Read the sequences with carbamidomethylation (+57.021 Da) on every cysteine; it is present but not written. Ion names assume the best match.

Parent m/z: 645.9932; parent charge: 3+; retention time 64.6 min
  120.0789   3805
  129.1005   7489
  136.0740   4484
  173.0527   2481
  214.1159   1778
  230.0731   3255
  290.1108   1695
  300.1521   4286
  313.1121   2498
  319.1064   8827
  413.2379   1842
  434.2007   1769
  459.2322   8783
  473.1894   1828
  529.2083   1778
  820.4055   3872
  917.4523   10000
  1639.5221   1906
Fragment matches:
y10: 917.4523
y10^2: 459.2322
y1-H2O: 129.1005
Y immonium: 136.0740
internal IDA: 300.1521
y9: 820.4055
b3: 230.0731
b4-H2O: 313.1121
b2: 173.0527
Match: DGGTYIDAILPGGSADKTGK (low, 60%)

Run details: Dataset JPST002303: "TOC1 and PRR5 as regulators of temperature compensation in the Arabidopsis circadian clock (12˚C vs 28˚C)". The sample under study is from Arabidopsis thaliana. Digestion: trypsin. Fragment spectra were generated by HCD and measured on Orbitrap Exploris 480.